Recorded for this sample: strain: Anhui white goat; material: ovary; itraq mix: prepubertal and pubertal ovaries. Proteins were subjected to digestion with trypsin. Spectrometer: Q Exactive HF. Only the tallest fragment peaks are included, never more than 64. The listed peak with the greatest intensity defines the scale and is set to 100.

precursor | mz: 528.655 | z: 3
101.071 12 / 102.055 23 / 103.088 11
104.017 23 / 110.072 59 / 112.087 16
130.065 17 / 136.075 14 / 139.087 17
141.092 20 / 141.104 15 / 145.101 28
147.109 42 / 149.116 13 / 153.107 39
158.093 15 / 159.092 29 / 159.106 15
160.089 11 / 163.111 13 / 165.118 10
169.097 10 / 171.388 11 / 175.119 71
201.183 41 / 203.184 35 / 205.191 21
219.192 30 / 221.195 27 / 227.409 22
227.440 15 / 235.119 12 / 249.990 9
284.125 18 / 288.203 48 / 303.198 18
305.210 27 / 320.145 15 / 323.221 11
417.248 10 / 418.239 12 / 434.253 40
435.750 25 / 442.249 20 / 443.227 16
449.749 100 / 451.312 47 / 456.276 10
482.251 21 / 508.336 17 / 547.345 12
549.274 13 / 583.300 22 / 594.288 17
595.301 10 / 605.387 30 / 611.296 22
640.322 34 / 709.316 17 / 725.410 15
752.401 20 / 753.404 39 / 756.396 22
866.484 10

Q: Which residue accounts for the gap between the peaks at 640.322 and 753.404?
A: The separation is 113.082, consistent with leucine or isoleucine (L/I) at residue mass 113.084.

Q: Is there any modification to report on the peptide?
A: Yes. What should be reported: an iTRAQ 8-plex tag on the N-terminus and an iTRAQ 8-plex tag on K9.

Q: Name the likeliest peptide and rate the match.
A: {"[iTRAQ8plex]-YDGIILPGK[iTRAQ8plex]": 0.99}

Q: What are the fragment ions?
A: 136.075: Y immonium, 303.198: y3(2+), 305.210: tag ion, 451.312: y1, 508.336: y2, 583.300: b2, 605.387: y3, 640.322: b3, 725.410: a4, 753.404: b4, 866.484: b5